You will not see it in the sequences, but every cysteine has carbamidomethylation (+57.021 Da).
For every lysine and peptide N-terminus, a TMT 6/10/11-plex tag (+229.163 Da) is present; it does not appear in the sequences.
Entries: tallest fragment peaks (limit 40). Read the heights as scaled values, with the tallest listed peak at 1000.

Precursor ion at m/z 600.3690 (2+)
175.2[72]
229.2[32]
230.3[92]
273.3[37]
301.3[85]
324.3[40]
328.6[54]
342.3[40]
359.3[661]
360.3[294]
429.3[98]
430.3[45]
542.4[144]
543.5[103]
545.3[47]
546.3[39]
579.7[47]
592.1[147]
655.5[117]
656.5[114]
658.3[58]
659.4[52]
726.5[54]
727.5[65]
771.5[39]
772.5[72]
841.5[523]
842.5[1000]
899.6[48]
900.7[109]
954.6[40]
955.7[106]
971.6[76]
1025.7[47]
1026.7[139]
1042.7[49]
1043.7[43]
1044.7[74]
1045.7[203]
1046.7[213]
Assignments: 359.3 (y3), 841.5 (b6), 542.4 (b3), 655.5 (b4), 429.3 (b2), 301.3 (b1), 175.2 (y1), 658.3 (y6), 726.5 (b5), 899.6 (y8), 1025.7 (b8), 545.3 (y5), 954.6 (b7), 342.3 (y3-NH3), 771.5 (y7)
Potential peptides:
1. AQLIADLAR (prob. 0.99)
Error: -0.2 ppm; Share of listed intensity explained: 39%; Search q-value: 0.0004; Measured neutral mass: 1198.723 Da; Order not fixed by the main ion series: none

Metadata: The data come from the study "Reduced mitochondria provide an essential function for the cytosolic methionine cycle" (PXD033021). The sample was sourced from Paratrimastix pyriformis. Sample conditions: material: cells; tmt channels: differential centrifugation subcellular fractions (LOPIT). Enzyme: trypsin. The measurements used Orbitrap Fusion as the mass spectrometer and CID for fragmentation. Fragments were measured at unit resolution, so match them within 0.5 m/z.